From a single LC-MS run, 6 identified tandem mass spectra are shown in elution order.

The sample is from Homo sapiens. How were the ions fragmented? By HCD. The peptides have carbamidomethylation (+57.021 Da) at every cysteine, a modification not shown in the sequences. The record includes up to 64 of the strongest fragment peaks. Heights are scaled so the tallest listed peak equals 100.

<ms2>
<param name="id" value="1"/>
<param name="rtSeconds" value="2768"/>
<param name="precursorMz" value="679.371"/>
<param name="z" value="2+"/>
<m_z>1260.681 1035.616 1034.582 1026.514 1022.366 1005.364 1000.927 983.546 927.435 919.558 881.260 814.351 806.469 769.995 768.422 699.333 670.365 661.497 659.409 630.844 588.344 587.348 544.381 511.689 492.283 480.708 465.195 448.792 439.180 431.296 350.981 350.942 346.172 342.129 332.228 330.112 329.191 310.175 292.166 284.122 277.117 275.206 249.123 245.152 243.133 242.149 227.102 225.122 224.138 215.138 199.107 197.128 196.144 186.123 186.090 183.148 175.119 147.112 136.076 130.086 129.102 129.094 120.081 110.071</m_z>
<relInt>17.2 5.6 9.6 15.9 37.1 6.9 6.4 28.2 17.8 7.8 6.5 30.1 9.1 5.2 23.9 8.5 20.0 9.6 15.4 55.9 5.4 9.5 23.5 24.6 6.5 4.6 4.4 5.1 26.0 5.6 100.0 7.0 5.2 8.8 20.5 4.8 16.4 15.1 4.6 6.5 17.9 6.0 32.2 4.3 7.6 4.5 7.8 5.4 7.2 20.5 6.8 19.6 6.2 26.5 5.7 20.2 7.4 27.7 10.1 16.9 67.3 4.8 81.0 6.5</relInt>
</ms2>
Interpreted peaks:
147.112 y1 +K
275.206 y2 +K
332.228 y3 +G
431.296 y4 +V
544.381 y5 +L
659.409 y6 +N(deam)
806.469 y7 +F
919.558 y8 +I
1034.582 y9 +D
1260.681 y11 +PE
630.844 y11^2
439.180 b4
699.333 b6 +IF
814.351 b7 +N(deam)
927.435 b8 +L
1026.514 b9 +V
129.102 y1-H2O
130.086 y1-NH3
670.365 precursor-H2O^2
342.129 internal PED
120.081 imm. F
Best hit: PPEDIFN(deam)LVGKK (near certain)
Molecular formula: C63H100N14O19; Matched intensity: 46%; Residues whose order the peaks leave open: P2-E3

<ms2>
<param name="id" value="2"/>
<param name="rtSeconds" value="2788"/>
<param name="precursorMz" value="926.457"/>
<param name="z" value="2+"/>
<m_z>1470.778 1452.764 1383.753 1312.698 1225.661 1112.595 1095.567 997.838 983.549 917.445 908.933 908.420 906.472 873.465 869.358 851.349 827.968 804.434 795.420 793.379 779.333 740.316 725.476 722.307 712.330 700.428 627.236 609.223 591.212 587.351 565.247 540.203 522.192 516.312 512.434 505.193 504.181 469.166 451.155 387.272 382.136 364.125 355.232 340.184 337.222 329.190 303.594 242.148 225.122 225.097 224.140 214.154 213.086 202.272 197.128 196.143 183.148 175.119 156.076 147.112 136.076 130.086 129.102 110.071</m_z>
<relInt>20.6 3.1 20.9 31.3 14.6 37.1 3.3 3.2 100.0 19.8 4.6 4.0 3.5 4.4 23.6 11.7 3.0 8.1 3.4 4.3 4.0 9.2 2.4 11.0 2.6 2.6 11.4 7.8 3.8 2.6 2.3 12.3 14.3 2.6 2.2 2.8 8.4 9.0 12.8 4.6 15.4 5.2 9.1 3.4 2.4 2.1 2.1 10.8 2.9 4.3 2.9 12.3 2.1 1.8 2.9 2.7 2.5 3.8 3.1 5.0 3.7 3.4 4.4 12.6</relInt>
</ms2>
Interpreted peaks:
175.119 y1 +R
387.272 y3 +LV
516.312 y4 +E
587.351 y5 +A
700.428 y6 +L
983.549 y9 +PGE
1112.595 y10 +E
1225.661 y11 +L
1312.698 y12 +S
1383.753 y13 +A
1470.778 y14 +S
804.434 y15^2 +H
382.136 b3 +(ac)-SDH
469.166 b4 +S
540.203 b5 +A
627.236 b6 +S
740.316 b7 +L
869.358 b8 +E
1095.567 y10-NH3
1452.764 y14-H2O
795.420 y15-H2O^2
364.125 b3-H2O
451.155 b4-H2O
522.192 b5-H2O
609.223 b6-H2O
722.307 b7-H2O
851.349 b8-H2O
917.445 precursor-H2O^2
225.097 internal HS
340.184 internal LEP
110.071 imm. H
Best hit: (ac)-SDHSASLEPGELAELVR (near certain)
Molecular formula: C78H126N22O30; Matched intensity: 77%; Residues whose order the peaks leave open: S1-D2, P9-E11, L15-V16

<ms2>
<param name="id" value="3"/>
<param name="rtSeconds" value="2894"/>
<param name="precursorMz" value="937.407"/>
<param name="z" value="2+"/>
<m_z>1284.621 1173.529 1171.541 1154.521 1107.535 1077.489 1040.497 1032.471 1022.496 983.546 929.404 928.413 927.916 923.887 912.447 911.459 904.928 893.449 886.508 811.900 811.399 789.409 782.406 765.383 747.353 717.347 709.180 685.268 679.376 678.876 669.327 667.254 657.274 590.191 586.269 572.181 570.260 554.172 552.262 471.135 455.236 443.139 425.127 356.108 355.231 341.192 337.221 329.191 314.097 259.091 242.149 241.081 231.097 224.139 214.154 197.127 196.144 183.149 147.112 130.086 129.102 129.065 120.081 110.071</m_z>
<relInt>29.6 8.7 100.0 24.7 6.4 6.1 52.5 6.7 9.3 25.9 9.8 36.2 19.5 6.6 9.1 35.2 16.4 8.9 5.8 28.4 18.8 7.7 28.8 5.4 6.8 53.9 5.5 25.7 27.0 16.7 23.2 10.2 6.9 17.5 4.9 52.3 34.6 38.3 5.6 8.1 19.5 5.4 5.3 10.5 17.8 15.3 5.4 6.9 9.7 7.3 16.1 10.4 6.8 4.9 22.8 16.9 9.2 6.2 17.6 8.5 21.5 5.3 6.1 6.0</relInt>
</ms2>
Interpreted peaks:
147.112 y1 +K
341.192 y3 +HG
455.236 y4 +N
570.260 y5 +D
669.327 y6 +V
782.406 y7 +L
911.459 y8 +E
1040.497 y9 +E
1171.541 y10 +M
586.269 y10^2
1284.621 y11 +I
259.091 b2 +EE
590.191 b5 +DDT
129.102 y1-H2O
130.086 y1-NH3
765.383 y7-NH3
893.449 y8-H2O
241.081 b2-H2O
356.108 b3-H2O
471.135 b4-H2O
572.181 b5-H2O
685.268 b6-H2O
231.097 a2
110.071 imm. H
Best hit: EEDDTIMEELVDNHGK (near certain)
Molecular formula: C76H120N20O33S; Matched intensity: 50%; Residues whose order the peaks leave open: D3-T5, H14-G15

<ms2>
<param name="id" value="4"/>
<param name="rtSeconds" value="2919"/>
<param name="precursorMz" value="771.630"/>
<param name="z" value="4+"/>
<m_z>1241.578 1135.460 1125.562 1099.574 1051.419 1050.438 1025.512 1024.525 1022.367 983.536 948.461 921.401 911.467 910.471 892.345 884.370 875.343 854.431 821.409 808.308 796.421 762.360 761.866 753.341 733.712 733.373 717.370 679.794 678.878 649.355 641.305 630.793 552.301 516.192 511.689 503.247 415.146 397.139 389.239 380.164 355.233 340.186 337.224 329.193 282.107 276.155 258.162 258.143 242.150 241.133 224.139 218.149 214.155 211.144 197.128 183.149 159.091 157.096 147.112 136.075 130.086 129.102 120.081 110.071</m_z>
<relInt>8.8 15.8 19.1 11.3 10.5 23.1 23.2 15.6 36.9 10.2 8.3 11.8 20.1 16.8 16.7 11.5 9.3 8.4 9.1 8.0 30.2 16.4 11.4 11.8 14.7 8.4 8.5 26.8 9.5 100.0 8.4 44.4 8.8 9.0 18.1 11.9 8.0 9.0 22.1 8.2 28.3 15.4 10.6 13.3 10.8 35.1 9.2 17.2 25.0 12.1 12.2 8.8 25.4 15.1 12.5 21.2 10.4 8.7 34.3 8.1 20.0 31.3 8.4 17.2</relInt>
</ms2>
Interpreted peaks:
147.112 y1 +K
276.155 y2 +E
389.239 y3 +L
552.301 y4 +Y
649.355 y5 +P
796.421 y6 +F
910.471 y7 +N
1125.562 y9 +TN
129.102 y1-H2O
130.086 y1-NH3
258.143 y2-H2O
761.866 y14-H2O^2
762.360 y14-NH3^2
503.247 internal PYLE
110.071 imm. H
120.081 imm. F
136.075 imm. Y
Best hit: (ac)-EFLHELNVPFFKVGSGDTNNFPYLEK (very likely)
Molecular formula: C145H207N33O42; Matched intensity: 37%; Residues whose order the peaks leave open: E1-D17, T18-N19

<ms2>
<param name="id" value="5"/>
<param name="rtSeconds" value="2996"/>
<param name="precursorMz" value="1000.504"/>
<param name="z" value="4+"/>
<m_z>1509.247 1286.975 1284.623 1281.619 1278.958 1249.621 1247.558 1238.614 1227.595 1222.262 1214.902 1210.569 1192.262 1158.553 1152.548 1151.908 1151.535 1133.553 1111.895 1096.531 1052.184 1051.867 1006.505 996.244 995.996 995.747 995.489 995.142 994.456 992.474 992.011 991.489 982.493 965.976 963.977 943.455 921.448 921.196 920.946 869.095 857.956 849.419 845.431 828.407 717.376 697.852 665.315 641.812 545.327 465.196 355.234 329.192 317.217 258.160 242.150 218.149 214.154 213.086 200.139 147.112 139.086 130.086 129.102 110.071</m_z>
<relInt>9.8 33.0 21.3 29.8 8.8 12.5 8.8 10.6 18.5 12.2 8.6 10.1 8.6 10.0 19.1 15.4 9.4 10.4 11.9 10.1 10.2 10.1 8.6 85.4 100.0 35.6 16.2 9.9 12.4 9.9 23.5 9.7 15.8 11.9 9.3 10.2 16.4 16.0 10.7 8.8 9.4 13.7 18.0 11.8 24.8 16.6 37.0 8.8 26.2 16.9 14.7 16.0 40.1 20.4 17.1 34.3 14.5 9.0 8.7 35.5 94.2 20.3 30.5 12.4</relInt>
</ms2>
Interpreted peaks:
147.112 y1 +K
218.149 y2 +A
317.217 y3 +V
545.327 y5 +LD
717.376 y7 +GD
845.431 y8 +Q
982.493 y9 +H
1096.531 y10 +N
1281.619 y12 +GQ
697.852 y13^2 +I
1238.614 b21^2
869.095 b22^3 +E
1509.247 b26^2
1052.184 b27^3 +H
129.102 y1-H2O
130.086 y1-NH3
200.139 y2-H2O
828.407 y8-NH3
995.996 precursor-H2O^4
996.244 precursor-NH3^4
110.071 imm. H
Best hit: (ac)-LELELCPGRWVGGQHPCFIIAEIGQNHQGDLDVAK (very likely)
Molecular formula: C176H272N50O53S2; Matched intensity: 44%; Residues whose order the peaks leave open: L1-A21, G24-Q25, G29-D30, L31-D32

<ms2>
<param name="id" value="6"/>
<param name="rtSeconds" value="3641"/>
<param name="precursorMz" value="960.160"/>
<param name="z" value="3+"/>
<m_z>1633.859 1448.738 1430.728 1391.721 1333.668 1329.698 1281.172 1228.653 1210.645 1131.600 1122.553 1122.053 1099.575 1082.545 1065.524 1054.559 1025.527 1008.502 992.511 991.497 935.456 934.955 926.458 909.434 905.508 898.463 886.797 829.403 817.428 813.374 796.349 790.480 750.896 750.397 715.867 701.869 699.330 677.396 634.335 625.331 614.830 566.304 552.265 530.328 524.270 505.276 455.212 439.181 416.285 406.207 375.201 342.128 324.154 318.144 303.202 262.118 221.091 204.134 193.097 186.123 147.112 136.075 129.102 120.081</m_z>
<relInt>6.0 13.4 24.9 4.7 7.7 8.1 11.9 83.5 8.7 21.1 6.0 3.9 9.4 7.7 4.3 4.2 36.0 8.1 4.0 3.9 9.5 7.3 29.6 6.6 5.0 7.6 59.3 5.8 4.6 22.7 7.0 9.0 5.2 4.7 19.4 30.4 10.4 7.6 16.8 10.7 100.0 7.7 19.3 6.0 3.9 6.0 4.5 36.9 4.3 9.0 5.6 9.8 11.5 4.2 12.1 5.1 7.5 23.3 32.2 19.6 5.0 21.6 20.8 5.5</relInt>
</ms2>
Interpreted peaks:
147.112 y1 +K
204.134 y2 +G
303.202 y3 +V
416.285 y4 +L
530.328 y5 +N
677.396 y6 +F
790.480 y7 +I
905.508 y8 +D
1131.600 y10 +PE
566.304 y10^2
1228.653 y11 +P
614.830 y11^2
1391.721 y12 +Y
1448.738 y13 +G
1430.728 b13
715.867 b13^2
129.102 y1-H2O
186.123 y2-H2O
1210.645 y11-H2O
193.097 internal GY-CO
221.091 internal GY
262.118 internal FN
318.144 internal GYP
324.154 internal PPE
342.128 internal PED
375.201 internal IFN
439.181 internal PPED
455.212 internal PEDI
552.265 internal PPEDI
699.330 internal PPEDIF
120.081 imm. F
136.075 imm. Y
Best hit: TMDMLTVKVGEPKGYPPEDIFNLVGK (very likely)
Molecular formula: C130H208N30O39S2; Matched intensity: 61%; Residues whose order the peaks leave open: T1-K13, P17-E18